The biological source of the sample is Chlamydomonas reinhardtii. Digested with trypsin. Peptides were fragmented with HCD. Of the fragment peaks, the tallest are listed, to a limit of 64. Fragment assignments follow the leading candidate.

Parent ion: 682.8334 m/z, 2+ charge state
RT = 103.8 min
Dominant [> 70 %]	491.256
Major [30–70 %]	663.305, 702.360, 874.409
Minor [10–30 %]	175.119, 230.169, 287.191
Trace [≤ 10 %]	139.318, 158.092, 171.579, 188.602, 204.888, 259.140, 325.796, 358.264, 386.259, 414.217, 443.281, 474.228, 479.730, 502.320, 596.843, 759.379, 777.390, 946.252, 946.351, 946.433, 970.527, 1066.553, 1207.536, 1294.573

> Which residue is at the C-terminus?
Arginine (R)

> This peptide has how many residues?
A total of 13 residues.

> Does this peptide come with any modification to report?
Yes: a TMT 6/10/11-plex tag on the N-terminus and deamidation on N6.

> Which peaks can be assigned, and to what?
175.119 = y1, 491.256 = y5, 663.305 = y7, 287.191 = b1, 386.259 = b2, 443.281 = b3, 702.360 = b6, 759.379 = b7, 874.409 = b8, 158.092 = y1-NH3, 259.140 = y2-NH3, 474.228 = y5-NH3, 358.264 = a2, 230.169 = cleaved tag

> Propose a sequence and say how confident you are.
[TMT6plex]-GVGSGN[Deamidated]GDGSATR
Match probability: 0.99

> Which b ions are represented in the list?
b1, b2, b3, b6, b7 and b8.

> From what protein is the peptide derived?
EF-hand domain-containing protein (CHLRE_16g652400v5, A0A2K3CSY2), residues 1381 to 1393.

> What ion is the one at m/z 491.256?
The ion y5 gives the peak at m/z 491.256; it corresponds to the last 5 residues (GSATR), charge 1+.